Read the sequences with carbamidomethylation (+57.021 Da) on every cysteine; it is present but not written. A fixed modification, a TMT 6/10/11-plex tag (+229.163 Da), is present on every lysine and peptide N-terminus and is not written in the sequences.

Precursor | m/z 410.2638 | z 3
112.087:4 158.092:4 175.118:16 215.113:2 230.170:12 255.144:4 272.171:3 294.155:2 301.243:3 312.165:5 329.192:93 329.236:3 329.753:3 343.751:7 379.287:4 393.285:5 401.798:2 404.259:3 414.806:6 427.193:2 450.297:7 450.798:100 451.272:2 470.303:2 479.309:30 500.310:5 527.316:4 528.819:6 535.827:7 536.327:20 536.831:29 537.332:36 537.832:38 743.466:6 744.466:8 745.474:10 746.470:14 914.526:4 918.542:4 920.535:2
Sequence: VKVDGPR, confident
Modified residues: only the fixed ones
Mass error: -0.8 ppm
Observed mass: 1227.770 Da
Residues the ladder does not order: none
Peak identities:
m/z 175.12: y1
m/z 272.17: y2
m/z 329.19: y3
m/z 329.24: b1
m/z 343.75: b2²⁺
m/z 393.29: b3²⁺
m/z 450.80: b4²⁺
m/z 479.31: b5²⁺
m/z 158.09: y1-NH3
m/z 255.14: y2-NH3
m/z 312.17: y3-NH3
m/z 427.19: y4-NH3
m/z 470.30: b5-H2O²⁺
m/z 301.24: a1
m/z 404.26: precursor-H2O³⁺
m/z 112.09: Imm-R-NH3
m/z 230.17: tag ion

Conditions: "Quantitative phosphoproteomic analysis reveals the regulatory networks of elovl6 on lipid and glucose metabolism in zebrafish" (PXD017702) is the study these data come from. The biological material was derived from Danio rerio. Recorded for this sample: material: liver; extract: IMAC phosphopeptide enrichment; tmt mix: wild type and elovl6 knockout livers. The digesting enzyme was trypsin. Acquired on Q Exactive Plus with HCD.